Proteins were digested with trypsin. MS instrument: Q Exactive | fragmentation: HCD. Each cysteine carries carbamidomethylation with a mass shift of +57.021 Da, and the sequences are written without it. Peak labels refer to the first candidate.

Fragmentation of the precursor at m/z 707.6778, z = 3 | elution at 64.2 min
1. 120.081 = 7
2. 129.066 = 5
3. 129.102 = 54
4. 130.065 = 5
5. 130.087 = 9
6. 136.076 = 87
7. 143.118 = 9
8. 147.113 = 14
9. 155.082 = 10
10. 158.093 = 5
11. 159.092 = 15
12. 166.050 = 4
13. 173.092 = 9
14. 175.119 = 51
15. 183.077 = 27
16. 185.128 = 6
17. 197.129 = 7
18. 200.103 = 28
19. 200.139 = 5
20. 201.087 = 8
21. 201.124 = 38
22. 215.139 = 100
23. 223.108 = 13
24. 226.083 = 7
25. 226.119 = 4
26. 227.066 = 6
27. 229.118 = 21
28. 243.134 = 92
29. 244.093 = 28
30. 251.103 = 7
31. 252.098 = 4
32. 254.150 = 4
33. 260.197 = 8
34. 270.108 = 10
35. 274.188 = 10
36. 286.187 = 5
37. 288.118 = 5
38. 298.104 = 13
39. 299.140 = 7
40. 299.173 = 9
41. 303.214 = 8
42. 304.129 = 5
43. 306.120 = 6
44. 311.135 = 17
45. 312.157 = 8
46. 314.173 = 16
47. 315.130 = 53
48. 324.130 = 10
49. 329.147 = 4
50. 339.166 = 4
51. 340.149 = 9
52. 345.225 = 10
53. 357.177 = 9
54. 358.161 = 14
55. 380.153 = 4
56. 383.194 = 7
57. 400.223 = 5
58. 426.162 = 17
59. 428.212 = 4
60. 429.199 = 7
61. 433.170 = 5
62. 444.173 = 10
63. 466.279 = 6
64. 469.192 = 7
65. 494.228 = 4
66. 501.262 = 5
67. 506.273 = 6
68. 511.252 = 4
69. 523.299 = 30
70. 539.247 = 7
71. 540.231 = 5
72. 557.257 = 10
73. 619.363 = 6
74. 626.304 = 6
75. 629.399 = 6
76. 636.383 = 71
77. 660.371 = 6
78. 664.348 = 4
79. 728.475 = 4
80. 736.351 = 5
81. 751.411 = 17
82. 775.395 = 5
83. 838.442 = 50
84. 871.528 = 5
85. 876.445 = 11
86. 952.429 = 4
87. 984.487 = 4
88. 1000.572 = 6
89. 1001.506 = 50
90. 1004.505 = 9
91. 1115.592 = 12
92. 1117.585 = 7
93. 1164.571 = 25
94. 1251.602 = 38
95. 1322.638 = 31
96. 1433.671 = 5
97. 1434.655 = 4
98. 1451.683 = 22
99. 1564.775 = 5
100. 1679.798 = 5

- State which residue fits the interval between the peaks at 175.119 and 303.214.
  Observed 128.095, residue mass 128.095, matched to lysine (K).

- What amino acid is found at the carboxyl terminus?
  It is arginine (R).

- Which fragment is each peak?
  175.119 = y1 | 303.214 = y2 | 466.279 = y3 | 523.299 = y4 | 636.383 = y5 | 751.411 = y6 | 838.442 = y7 | 1001.506 = y8 | 501.262 = y8++ | 1164.571 = y9 | 1251.602 = y10 | 626.304 = y10++ | 1322.638 = y11 | 1451.683 = y12 | 1564.775 = y13 | 1679.798 = y14 | 243.134 = b2 | 314.173 = b3 | 557.257 = b5 | 158.093 = y1-NH3 | 286.187 = y2-NH3 | 506.273 = y4-NH3 | 619.363 = y5-NH3 | 984.487 = y8-NH3 | 1433.671 = y12-H2O | 1434.655 = y12-NH3 | 539.247 = b5-H2O | 540.231 = b5-NH3 | 215.139 = a2 | 173.092 = internal EA-CO | 183.077 = internal EA-H2O | 200.103 = internal AQ | 201.087 = internal EA | 201.124 = internal DI-CO | 223.108 = internal SY-CO | 229.118 = internal DI | 244.093 = internal QD | 251.103 = internal SY | 270.108 = internal EAS-H2O | 288.118 = internal EAS | 311.135 = internal EAQ-H2O | 315.130 = internal AQD | 329.147 = internal EAQ | 340.149 = internal DIE-H2O | 357.177 = internal QDI | 358.161 = internal DIE | 428.212 = internal AQDI | 429.199 = internal DIEA | 444.173 = internal EAQD | 136.076 = Y immonium

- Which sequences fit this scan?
  IEAQDIEASYYSDLGYKR
Probability: 99%

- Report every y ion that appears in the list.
  y1, y2, y3, y4, y5, y6, y7, y8, y9, y10, y11, y12, y13 and y14.

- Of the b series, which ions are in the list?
  b2, b3 and b5.

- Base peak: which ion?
  It is a2 at m/z 215.139: the first 2 residues (IE), charge 1+, minus CO.

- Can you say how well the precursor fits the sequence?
  The m/z calculates to 707.6760, so the error is +2.5 ppm.